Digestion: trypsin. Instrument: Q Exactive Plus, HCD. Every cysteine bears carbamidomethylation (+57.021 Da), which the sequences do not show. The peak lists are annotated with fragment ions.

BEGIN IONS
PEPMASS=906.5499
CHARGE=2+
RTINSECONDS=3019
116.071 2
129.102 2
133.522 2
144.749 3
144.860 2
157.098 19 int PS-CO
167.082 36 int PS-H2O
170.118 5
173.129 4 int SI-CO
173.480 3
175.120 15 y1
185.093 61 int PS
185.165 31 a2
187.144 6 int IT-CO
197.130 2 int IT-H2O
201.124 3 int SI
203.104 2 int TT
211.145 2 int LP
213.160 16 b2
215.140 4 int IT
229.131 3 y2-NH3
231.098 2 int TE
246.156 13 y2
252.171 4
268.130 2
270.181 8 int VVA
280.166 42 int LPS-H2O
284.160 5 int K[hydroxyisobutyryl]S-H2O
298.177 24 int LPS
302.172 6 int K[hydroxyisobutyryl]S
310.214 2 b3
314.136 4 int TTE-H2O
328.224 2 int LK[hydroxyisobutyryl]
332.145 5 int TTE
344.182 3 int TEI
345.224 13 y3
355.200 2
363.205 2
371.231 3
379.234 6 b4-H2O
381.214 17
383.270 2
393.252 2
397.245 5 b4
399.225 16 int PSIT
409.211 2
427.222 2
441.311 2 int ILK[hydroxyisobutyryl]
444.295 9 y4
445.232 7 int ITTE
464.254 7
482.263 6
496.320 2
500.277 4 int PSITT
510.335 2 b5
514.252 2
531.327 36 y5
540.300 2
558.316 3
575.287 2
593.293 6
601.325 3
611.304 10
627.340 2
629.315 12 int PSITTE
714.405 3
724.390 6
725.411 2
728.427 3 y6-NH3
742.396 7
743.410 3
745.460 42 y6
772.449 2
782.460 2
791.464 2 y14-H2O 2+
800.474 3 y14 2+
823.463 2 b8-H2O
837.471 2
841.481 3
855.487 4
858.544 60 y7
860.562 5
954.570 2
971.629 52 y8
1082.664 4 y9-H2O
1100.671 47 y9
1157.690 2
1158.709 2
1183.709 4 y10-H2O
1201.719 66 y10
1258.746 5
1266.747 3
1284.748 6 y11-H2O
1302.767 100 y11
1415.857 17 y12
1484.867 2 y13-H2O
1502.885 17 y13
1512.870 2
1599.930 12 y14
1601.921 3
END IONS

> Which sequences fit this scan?
VLPSITTEILK[hydroxyisobutyryl]SVVAR
Conf.: 90%

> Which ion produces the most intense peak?
The signal at m/z 1302.767 is annotated y11: the last 11 residues (TTEILKSVVAR), charge 1+.